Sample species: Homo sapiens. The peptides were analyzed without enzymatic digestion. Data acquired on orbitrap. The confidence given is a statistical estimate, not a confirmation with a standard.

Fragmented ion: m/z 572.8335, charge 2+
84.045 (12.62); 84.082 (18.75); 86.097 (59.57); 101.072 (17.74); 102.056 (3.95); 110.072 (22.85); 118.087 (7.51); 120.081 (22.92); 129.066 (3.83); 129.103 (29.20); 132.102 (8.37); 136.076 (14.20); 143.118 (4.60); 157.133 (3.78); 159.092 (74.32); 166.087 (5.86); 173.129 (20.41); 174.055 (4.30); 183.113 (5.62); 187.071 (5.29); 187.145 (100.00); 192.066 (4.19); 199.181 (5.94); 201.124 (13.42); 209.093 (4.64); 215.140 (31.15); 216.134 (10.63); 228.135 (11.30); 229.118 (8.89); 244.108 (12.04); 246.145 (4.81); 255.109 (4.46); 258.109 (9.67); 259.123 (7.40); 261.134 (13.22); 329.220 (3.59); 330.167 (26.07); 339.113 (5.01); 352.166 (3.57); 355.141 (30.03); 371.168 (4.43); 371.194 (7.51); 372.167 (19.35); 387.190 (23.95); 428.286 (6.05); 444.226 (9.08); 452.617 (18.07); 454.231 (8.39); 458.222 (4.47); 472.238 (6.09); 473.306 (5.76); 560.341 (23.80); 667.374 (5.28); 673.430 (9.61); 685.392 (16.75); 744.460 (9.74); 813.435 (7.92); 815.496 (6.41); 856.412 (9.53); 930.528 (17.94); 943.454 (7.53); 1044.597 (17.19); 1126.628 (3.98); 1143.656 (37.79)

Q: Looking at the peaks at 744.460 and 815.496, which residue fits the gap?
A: Gap of 71.036 observed, consistent with residue mass 71.037 for alanine (A).

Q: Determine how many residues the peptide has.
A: 11 amino acid residues.

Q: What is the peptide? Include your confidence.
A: TLDAAISKVQV
How sure: secure, 99%

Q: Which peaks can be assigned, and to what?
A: 84.045 -> Q-NH3 immonium | 84.082 -> K-NH3 immonium | 86.097 -> L/I immonium | 101.072 -> Q immonium | 118.087 -> y1 | 187.145 -> a2 | 215.140 -> b2 | 228.135 -> y2-H2O | 229.118 -> y2-NH3 | 246.145 -> y2 | 258.109 -> internal DAA | 329.220 -> internal ISK | 330.167 -> b3 | 371.194 -> internal LDAA | 428.286 -> internal ISKV | 454.231 -> b5-H2O | 472.238 -> b5 | 473.306 -> y4 | 560.341 -> y5 | 673.430 -> y6 | 744.460 -> y7 | 815.496 -> y8 | 930.528 -> y9

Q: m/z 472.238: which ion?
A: It is b5 at m/z 472.238: the first 5 residues (TLDAA), charge 1+.

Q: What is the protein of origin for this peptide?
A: E3 ubiquitin-protein ligase UBR4 (UBR4, Q5T4S7), residues 1123 to 1133.